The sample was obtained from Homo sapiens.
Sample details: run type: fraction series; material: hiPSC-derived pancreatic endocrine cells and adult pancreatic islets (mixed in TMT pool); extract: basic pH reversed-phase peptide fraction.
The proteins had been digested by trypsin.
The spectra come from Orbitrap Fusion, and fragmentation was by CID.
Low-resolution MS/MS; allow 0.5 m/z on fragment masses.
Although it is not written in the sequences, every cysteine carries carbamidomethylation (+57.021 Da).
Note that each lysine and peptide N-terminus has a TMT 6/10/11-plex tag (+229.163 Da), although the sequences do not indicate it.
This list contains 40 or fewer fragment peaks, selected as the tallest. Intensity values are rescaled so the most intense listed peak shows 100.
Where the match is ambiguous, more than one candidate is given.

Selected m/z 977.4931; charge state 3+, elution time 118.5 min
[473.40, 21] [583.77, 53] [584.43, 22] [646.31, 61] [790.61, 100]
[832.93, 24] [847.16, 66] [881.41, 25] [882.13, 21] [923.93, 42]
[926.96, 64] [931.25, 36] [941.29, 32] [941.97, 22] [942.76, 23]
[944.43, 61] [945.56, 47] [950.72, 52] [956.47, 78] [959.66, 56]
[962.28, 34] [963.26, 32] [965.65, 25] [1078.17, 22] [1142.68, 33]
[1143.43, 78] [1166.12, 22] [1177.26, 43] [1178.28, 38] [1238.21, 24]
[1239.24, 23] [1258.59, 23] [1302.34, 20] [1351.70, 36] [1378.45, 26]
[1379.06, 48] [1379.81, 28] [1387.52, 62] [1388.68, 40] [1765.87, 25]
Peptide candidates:
  DAYTKEPTTNICVFADEQVDR - probable
Molecular formula: C121[13C]8H202N30[15N]2O43S
Calculated mass: 2929.4533 Da
Taxon: Homo sapiens
Order not fixed by the main ion series: D1-A2, Y3-E6, P7-N10, V13-D16, E17-D20
Assignments: b6++ = 583.77 | y5+ = 646.31 | b10++ = 790.61 | b11++ = 847.16 | b12++ = 926.96 | b16++ = 1143.43 | y19++ = 1258.59 | y11+ = 1351.70 | b20++ = 1379.06